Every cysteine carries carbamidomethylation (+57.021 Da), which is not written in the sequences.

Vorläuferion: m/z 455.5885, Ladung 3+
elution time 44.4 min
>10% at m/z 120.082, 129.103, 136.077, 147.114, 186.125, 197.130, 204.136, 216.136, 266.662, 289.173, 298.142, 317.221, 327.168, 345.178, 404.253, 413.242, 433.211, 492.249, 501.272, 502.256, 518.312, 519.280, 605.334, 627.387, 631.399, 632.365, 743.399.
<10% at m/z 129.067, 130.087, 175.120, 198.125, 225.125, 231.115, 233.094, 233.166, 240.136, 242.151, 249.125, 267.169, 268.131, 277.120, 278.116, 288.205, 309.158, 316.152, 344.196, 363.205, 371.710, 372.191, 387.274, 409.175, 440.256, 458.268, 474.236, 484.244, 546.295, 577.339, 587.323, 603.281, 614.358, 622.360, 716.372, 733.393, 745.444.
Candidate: SKEFLQIN[+0.9840]SLGK, confident, 99%
Modified residues: deamidation on N8
Calculated monoisotopic mass: 1363.7347 Da
Precursor error: +6.5 ppm
Share of listed intensity explained: 68%
Bond coverage: 10 of 11
Stretches of unproven order: S1-K2
Peaks accounted for: immonium F = 120.08, y1-H2O = 129.10, y1-NH3 = 130.09, y1 = 147.11, y2-H2O = 186.13, b2-H2O = 198.13, y2 = 204.14, b2 = 216.14, internal LQ = 242.15, internal EF-CO = 249.13, internal EF = 277.12, internal IN[+0.9840]S-H2O = 298.14, internal IN[+0.9840]S = 316.15, y3 = 317.22, b3-H2O = 327.17, b3 = 345.18, y7-H2O(2+) = 371.71, y4 = 404.25, b4-H2O = 474.24, b4 = 492.25, y5-H2O = 501.27, y5-NH3 = 502.26, y5 = 519.28, a5 = 577.34, b5-H2O = 587.32, b5 = 605.33, y6-H2O = 614.36, y6 = 632.37, b6-NH3 = 716.37, b6 = 733.39, y7-NH3 = 743.40

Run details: Organism(s): Homo sapiens. Digestion was done with trypsin. Ions fragmented via HCD.